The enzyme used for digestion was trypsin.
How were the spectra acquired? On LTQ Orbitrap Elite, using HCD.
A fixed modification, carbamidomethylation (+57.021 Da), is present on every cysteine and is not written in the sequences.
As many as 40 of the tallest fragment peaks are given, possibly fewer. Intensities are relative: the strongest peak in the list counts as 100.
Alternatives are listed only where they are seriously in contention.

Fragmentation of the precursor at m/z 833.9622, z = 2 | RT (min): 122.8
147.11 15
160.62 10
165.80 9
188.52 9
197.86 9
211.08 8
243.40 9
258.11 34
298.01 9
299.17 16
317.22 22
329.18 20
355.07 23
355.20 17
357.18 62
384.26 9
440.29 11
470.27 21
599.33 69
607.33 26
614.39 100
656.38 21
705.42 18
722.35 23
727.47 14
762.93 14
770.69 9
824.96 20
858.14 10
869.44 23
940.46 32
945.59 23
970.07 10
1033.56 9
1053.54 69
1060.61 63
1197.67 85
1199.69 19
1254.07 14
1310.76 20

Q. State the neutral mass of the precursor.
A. Take the m/z, subtract 1.00728, multiply what remains by 2, and you get 1665.910 Da.

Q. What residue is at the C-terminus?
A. Lysine, i.e. K.

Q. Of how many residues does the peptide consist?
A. 16 residues in total.

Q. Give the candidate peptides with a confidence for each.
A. {"AADVIHDFAIPSLGIK": "99%"}

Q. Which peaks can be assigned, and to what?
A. y1 +K = 147.11, y3 +GI = 317.22, y6 +PSL = 614.39, y7 +I = 727.47, y9 +FA = 945.59, y10 +D = 1060.61, y11 +H = 1197.67, y11 2+ = 599.33, y12 +I = 1310.76, y13 2+ +V = 705.42, y14 2+ +D = 762.93, b3 +AAD = 258.11, b4 +V = 357.18, b5 +I = 470.27, b6 +H = 607.33, b7 +D = 722.35, b9 +FA = 940.46, b10 +I = 1053.54, a4 = 329.18, precursor-H2O 2+ = 824.96, PSLG internal = 355.20